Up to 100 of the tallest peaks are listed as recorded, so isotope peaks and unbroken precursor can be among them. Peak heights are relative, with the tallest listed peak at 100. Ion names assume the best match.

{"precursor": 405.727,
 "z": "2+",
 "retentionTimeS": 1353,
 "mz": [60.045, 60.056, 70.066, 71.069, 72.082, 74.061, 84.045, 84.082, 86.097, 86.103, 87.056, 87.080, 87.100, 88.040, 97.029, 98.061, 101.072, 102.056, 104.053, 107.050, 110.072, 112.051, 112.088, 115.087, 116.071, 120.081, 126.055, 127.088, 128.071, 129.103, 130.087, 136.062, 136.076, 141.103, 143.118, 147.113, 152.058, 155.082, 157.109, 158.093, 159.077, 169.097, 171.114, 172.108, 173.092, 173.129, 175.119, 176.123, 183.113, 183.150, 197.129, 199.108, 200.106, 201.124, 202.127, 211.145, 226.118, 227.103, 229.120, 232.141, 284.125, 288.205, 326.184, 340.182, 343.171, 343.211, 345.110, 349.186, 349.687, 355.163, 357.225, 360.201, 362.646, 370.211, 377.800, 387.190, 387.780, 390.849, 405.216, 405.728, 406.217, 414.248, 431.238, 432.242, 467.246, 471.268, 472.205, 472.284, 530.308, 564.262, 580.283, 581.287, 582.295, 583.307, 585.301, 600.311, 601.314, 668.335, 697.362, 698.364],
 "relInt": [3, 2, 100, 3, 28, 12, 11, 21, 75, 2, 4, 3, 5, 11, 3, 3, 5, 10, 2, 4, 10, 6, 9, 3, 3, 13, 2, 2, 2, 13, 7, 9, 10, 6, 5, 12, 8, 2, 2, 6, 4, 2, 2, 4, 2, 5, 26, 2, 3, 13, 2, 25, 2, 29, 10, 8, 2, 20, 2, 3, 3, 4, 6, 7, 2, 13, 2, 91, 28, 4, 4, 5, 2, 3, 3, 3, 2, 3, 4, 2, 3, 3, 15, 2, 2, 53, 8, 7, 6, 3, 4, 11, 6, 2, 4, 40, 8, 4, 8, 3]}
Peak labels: 175.119 is y1; 343.211 is y3; 414.248 is y4; 471.268 is y5; 600.311 is y6; 697.362 is y7; 349.186 is y7^2+; 211.145 is b2; 157.109 is y1-H2O; 158.093 is y1-NH3; 326.184 is y3-NH3; 183.150 is a2; 405.728 is parent^2+; 141.103 is internal-AP-CO; 169.097 is internal-AP; 199.108 is internal-PE-CO; 226.118 is internal-GAP; 227.103 is internal-PE; 284.125 is internal-PEG; 355.163 is internal-PEGA; 70.066 is immonium P; 84.045 is immonium E-H2O; 86.097 is immonium L/I; 102.056 is immonium E; 112.088 is immonium R-NH3; 71.069 is immonium P 13C; 176.123 is y1 13C; 349.687 is y7^2+ 13C; 601.314 is y6 13C; 698.364 is y7 13C
Possible peptides:
* LPEGAPAR | high, 99%
Calculated mass: 809.4396 Da
Matched intensity: 59%
Order not fixed by the main ion series: P6-A7

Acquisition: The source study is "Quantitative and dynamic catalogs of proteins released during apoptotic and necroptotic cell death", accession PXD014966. In terms of species, the sample is from Homo sapiens. Sample details: time: 3 h; method: label-free. The peptides result from digestion with trypsin. These are HCD spectra.